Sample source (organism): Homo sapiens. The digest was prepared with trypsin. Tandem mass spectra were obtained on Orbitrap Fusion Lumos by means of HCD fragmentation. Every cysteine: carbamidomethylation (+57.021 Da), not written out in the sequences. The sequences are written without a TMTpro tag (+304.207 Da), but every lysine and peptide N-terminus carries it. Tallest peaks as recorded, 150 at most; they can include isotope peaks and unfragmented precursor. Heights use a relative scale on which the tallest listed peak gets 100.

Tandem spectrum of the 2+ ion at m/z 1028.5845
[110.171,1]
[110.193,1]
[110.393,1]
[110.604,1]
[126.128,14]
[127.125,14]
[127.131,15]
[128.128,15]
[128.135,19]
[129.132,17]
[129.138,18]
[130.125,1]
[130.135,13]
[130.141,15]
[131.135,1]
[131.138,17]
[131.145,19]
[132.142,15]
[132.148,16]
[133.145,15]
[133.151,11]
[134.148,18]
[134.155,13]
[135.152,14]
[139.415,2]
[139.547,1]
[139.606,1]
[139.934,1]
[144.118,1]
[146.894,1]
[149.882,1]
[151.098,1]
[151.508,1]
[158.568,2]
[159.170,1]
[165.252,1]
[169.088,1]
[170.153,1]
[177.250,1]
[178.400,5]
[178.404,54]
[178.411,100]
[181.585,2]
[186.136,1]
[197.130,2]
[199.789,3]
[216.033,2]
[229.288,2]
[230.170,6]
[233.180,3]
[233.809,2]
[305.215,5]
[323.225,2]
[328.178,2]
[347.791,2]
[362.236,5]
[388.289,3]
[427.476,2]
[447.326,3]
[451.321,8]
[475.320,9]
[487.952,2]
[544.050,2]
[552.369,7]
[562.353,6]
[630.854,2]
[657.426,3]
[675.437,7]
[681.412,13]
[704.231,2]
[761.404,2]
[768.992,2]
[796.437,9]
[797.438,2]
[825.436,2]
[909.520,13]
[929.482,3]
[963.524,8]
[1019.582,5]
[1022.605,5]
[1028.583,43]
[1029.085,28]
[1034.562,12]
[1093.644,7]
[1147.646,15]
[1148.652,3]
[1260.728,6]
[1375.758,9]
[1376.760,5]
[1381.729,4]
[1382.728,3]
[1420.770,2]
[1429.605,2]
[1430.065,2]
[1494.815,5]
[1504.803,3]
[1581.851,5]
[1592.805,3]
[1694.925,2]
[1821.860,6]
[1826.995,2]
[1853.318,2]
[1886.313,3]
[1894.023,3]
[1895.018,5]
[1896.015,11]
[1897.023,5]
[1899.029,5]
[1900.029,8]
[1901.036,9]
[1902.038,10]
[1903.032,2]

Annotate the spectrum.
451.321 y1, 552.369 y2, 681.412 y3, 796.437 y4, 909.520 y5, 1022.605 y6, 1093.644 y7, 1381.729 y9, 1494.815 y10, 1581.851 y11, 1694.925 y12, 362.236 b1, 475.320 b2, 562.353 b3, 675.437 b4, 963.524 b6, 1034.562 b7, 1147.646 b8, 1260.728 b9, 1375.758 b10, 1504.803 b11, 657.426 b4-H2O, 447.326 a2, 1019.582 prec-H2O^2+, 1028.583 prec^2+, 305.215 tag ion, 126.128 reporter ion, 127.125 reporter ion, 127.131 reporter ion, 128.128 reporter ion, 128.135 reporter ion, 129.132 reporter ion, 129.138 reporter ion, 130.135 reporter ion, 130.141 reporter ion, 131.135 reporter ion, 131.138 reporter ion, 131.145 reporter ion, 132.142 reporter ion, 132.148 reporter ion, 133.145 reporter ion, 133.151 reporter ion, 134.148 reporter ion, 134.155 reporter ion, 135.152 reporter ion, 797.438 y4 M+1, 1029.085 prec^2+ M+1, 1148.652 b8 M+1, 1376.760 b10 M+1, 1382.728 y9 M+1

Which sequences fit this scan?
1. GISLCQAILDETK 99%

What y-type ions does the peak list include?
y1, y2, y3, y4, y5, y6, y7, y9, y10, y11 and y12.

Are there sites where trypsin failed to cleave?
No site was missed.

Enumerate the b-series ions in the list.
b1, b2, b3, b4, b6, b7, b8, b9, b10 and b11.

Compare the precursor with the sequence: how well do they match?
Taking 1028.5838 as the calculated m/z, the error equals +0.6 ppm.